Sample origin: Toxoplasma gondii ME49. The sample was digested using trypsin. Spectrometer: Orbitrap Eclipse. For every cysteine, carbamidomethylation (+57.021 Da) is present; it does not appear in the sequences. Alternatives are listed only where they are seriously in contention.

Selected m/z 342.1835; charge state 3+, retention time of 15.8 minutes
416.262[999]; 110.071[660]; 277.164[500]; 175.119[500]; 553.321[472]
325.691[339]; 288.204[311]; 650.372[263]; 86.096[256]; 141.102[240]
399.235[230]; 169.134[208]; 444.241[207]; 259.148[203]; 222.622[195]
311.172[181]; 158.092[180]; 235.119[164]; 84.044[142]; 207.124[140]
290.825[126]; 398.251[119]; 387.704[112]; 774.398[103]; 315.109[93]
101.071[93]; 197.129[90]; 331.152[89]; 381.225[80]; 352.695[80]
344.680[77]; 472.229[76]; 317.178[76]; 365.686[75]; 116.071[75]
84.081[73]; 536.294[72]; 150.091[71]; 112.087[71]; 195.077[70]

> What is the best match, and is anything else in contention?
1. M(ox)LNPHQLR (prob. 0.99)

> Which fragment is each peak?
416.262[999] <y3>; 110.071[660] <imm H>; 277.164[500] <y4²⁺>; 175.119[500] <y1>; 553.321[472] <y4>
325.691[339] <y5²⁺>; 288.204[311] <y2>; 650.372[263] <y5>; 86.096[256] <imm L/I>; 141.102[240] <none>
399.235[230] <y3-NH3>; 169.134[208] <none>; 444.241[207] <none>; 259.148[203] <none>; 222.622[195] <none>
311.172[181] <b3-CH4SO>; 158.092[180] <y1-NH3>; 235.119[164] <int PH>; 84.044[142] <imm Q-NH3>; 207.124[140] <int PH-CO>
290.825[126] <none>; 398.251[119] <y3-H2O>; 387.704[112] <none>; 774.398[103] <none>; 315.109[93] <none>
101.071[93] <imm Q>; 197.129[90] <b2-CH4SO>; 331.152[89] <none>; 381.225[80] <none>; 352.695[80] <none>
344.680[77] <none>; 472.229[76] <none>; 317.178[76] <y5-NH3²⁺>; 365.686[75] <none>; 116.071[75] <none>
84.081[73] <none>; 536.294[72] <y4-NH3>; 150.091[71] <none>; 112.087[71] <imm R-NH3>; 195.077[70] <none>

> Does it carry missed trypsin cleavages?
Zero.